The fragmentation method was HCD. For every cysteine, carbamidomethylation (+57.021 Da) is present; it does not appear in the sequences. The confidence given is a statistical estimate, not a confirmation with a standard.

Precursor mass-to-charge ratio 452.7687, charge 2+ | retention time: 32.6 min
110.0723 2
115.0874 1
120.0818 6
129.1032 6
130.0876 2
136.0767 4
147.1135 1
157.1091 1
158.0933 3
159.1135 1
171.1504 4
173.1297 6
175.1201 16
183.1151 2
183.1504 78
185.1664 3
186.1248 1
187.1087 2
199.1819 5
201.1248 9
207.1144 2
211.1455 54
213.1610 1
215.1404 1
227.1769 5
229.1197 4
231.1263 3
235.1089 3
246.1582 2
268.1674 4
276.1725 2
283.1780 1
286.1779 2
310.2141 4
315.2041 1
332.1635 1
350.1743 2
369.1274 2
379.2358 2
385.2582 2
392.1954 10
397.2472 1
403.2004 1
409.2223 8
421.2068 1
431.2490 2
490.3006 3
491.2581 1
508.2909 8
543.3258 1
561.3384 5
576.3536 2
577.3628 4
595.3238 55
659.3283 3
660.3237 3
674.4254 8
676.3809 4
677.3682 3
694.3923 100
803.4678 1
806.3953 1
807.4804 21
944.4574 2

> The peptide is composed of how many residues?
Residue count: 8.

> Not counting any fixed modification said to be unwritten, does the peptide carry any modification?
The answer is no.

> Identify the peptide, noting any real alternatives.
PLVSVYAR
Conf.: firm

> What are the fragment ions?
694.3923: y6, 183.1504: a2, 595.3238: y5, 211.1455: b2, 807.4804: y7, 175.1201: y1, 392.1954: y3-NH3, 508.2909: y4, 409.2223: y3, 136.0767: Imm-Y, 268.1674: internal VSV-H2O, 676.3809: y6-H2O, 310.2141: b3, 677.3682: y6-NH3, 158.0933: y1-NH3, 185.1664: internal LV-CO, 235.1089: internal YA, 350.1743: internal SVY, 187.1087: internal VS, 379.2358: b4-H2O, 246.1582: y2, 207.1144: internal YA-CO, 286.1779: internal VSV, 332.1635: internal SVY-H2O, 159.1135: internal VS-CO, 397.2472: b4, 157.1091: y1-H2O, 213.1610: internal LV

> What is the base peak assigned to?
Peak m/z 694.3923 -> y6: the last 6 residues (VSVYAR), charge 1+.

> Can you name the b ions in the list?
b2, b3 and b4.

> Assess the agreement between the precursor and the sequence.
The error is +5.6 ppm, given a calculated m/z of 452.7662.